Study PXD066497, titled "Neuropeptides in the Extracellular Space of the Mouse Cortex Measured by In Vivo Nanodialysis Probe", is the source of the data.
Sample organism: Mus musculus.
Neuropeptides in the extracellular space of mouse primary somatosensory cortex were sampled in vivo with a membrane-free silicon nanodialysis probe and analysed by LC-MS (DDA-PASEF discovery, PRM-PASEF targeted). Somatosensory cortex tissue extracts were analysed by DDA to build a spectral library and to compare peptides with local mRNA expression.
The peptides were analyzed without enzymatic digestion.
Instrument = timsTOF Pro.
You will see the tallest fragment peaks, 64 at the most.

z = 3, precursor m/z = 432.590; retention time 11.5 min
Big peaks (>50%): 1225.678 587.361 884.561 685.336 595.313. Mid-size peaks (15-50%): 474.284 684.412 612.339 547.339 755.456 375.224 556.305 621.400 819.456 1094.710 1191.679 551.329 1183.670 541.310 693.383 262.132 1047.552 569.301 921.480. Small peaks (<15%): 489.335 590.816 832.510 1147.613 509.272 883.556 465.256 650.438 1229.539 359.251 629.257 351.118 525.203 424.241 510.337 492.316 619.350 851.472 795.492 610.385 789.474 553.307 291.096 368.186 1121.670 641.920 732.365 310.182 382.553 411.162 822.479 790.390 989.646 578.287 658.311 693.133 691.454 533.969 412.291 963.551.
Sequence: ANQVKAPLVLKD
Probability: 0.90
Molecular formula: C58H102N16O17
Matched intensity: 24%
Cleavages seen: 5 of 11
Organism: Mus musculus
Peak labels: 375.224: y3 | 474.284: y4 | 684.412: y6 | 755.456: y7 | 883.556: y8 | 541.310: b5 | 612.339: b6 | 822.479: b8 | 547.339: y10-NH3²⁺ | 595.313: b6-NH3